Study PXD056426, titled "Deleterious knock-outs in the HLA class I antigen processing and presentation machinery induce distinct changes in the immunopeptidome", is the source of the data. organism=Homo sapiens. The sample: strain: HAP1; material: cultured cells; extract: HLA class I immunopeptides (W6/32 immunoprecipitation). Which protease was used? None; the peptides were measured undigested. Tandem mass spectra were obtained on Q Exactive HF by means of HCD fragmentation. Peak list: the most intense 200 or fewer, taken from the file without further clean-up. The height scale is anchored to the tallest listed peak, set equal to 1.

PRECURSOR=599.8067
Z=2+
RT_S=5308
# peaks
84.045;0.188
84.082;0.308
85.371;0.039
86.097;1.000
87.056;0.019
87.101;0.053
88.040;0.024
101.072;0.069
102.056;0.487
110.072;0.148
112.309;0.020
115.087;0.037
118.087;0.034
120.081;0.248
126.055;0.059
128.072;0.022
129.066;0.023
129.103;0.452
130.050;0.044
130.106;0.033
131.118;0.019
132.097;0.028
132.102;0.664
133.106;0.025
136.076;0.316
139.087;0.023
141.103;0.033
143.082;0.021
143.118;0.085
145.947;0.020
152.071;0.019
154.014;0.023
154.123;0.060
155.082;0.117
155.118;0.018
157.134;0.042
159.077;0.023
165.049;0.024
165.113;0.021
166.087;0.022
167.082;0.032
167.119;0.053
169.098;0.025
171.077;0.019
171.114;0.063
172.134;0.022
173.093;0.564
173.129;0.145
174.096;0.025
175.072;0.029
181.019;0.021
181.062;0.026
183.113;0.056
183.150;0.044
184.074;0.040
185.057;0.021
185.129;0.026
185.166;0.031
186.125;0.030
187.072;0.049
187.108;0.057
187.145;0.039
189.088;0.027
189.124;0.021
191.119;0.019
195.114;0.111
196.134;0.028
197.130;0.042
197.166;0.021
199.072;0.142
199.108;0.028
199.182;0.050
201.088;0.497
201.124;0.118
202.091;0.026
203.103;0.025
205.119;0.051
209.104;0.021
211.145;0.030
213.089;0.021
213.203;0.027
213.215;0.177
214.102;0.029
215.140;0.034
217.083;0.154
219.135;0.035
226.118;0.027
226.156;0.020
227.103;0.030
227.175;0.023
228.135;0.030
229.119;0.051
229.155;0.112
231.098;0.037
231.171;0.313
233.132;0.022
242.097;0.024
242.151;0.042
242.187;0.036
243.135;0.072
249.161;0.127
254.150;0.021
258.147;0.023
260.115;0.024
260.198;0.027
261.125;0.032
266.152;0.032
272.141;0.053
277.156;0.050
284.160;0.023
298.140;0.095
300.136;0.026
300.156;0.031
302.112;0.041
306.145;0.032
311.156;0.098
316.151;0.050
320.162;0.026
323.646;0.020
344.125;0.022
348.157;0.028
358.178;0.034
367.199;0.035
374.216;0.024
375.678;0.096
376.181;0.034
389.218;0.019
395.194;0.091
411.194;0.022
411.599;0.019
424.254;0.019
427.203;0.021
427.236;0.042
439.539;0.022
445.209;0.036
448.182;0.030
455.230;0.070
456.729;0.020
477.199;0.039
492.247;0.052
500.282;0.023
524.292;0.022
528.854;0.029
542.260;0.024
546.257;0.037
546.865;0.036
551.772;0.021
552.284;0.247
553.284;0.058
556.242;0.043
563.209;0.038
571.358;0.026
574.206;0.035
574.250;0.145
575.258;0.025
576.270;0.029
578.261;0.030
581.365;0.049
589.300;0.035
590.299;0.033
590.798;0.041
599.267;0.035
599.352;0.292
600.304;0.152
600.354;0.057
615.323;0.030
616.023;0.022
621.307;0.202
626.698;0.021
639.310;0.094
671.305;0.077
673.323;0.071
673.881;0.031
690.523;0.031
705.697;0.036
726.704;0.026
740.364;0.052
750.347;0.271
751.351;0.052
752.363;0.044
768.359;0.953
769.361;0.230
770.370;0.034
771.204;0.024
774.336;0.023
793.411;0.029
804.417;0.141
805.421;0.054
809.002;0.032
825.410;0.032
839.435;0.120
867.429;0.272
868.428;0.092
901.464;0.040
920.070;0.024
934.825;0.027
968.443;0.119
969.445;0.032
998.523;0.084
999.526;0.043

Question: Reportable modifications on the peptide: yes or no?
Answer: No, none.

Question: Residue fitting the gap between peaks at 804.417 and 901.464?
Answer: Delta = 97.047; match: proline (P) (residue mass 97.053).

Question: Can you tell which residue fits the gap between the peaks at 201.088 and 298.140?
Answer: Observed 97.052, residue mass 97.053, matched to proline (P).

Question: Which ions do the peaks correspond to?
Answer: y(1) (132.102), y(2) (231.171), y(7) (804.417), y(8) (901.464), y(9) (998.523), b(2) (201.088), b(3) (298.140), b(4) (395.194), b(5) (492.247), b(6) (589.300), b(9) (968.443), a(2) (173.093), a(4) (367.199), precursor-H2O²⁺ (590.798), int. SEV (316.151), int. PYS (348.157), int. PPY (358.178), int. PPPP (389.218), int. PPYS (445.209), int. PPPY (455.230), int. PYSE (477.199), int. PPPYS (542.260), int. PPPPY (552.284), int. PPYSE (574.250), int. PYSEV (576.270), int. PPPYSE (671.305), int. PPYSEV (673.323), imm. E-H2O (84.045), imm. L/I (86.097), imm. E (102.056), imm. Y (136.076), imm. L/I 13C (87.101), y(1) 13C (133.106), a(2) 13C (174.096), b(2) 13C (202.091), int. PPPPY 13C (553.284), int. PPYSE 13C (575.258), y(7) 13C (805.421), b(9) 13C (969.445), y(9) 13C (999.526)

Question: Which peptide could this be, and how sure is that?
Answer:
1. AEPPPPYSEVL [0.99]

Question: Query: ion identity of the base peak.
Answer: The ion observed at m/z 86.097 is imm. L/I. It represents the immonium ion of leucine or isoleucine.

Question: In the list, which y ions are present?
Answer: y1, y2, y7, y8 and y9.

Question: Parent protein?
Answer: Proline-rich protein 7 (PRR7, Q8TB68), residues 160 to 170.